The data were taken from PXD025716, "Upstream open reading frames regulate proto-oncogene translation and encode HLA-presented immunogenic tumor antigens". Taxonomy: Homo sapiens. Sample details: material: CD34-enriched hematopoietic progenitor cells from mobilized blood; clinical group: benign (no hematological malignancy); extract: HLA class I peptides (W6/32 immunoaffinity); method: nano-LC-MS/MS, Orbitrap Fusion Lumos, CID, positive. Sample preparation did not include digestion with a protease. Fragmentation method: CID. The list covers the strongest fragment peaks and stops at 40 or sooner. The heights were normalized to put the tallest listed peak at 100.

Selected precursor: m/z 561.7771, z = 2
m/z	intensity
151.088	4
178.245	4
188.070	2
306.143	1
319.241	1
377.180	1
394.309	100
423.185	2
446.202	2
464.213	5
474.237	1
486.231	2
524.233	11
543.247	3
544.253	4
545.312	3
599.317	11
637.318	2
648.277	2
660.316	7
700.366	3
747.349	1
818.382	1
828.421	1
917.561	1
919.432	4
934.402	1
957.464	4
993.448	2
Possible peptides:
  AVWEITGAEF	0.99
Modifications: none; Intensity explained: 20%; Bonds covered: 5 of 9; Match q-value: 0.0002; From protein: DNA ligase 3 (LIG3, P49916); Protein positions: 780-789; Species: Homo sapiens; Observed mass: 1121.540 Da
Fragment assignments:
151.088	4	?
178.245	4	?
188.070	2	?
306.143	1	?
319.241	1	?
377.180	1	?
394.309	100	?
423.185	2	y4
446.202	2	?
464.213	5	?
474.237	1	?
486.231	2	b4
524.233	11	y5
543.247	3	?
544.253	4	?
545.312	3	?
599.317	11	b5
637.318	2	y6
648.277	2	?
660.316	7	?
700.366	3	b6
747.349	1	?
818.382	1	?
828.421	1	b8
917.561	1	?
919.432	4	?
934.402	1	?
957.464	4	b9
993.448	2	?
Another precursor seems to contribute: QTLMWSATW/2 at m/z 562.27, with y2 306.143; y3 377.180; y4 464.213; b4 474.237; b5 660.316; b6 747.349; b7 818.382; b8 919.432